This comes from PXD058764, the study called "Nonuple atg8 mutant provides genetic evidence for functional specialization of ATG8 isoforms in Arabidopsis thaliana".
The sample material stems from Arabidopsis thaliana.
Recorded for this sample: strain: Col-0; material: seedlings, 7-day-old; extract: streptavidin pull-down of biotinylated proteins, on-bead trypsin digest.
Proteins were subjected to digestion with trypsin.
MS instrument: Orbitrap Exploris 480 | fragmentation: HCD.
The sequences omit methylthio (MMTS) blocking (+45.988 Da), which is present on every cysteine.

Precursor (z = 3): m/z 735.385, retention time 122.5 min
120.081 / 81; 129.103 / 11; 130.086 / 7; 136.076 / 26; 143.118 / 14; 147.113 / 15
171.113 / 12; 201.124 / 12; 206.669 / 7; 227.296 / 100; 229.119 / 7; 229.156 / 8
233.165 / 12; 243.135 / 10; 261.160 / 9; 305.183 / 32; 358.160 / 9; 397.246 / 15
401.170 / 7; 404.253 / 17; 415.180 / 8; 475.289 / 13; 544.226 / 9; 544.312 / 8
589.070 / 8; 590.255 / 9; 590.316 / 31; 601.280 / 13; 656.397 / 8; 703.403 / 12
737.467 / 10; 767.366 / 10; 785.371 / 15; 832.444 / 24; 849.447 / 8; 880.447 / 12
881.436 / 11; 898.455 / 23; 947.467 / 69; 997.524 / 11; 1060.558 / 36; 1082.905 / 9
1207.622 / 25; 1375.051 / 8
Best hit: VADDLSPSIVFIDEIDAVGTK (0.99)
Calculated mass: 2203.1260 Da
Intensity explained: 71%
Bond coverage: 15 of 20
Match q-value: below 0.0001
Precursor neutral mass: 2203.133 Da
Stretches of unproven order: V1-A2, L5-S6, P7-S8, G19-T20
What each peak is: 120.081 -> Imm-F, 129.103 -> y(1)-H2O, 130.086 -> y(1)-NH3, 143.118 -> a(2), 147.113 -> y(1), 171.113 -> b(2), 201.124 -> internal LS, 229.119 -> internal DL, 233.165 -> internal FI-CO, 243.135 -> internal EI, 261.160 -> internal FI, 305.183 -> y(3), 358.160 -> internal IDE, 397.246 -> internal PSIV, 401.170 -> b(4), 404.253 -> y(4), 475.289 -> y(5), 544.312 -> internal PSIVF, 590.316 -> y(6), 601.280 -> b(6), 703.403 -> y(7), 767.366 -> b(8)-H2O, 785.371 -> b(8), 832.444 -> y(8), 880.447 -> b(9)-H2O, 898.455 -> b(9), 947.467 -> y(9), 997.524 -> b(10), 1060.558 -> y(10), 1207.622 -> y(11)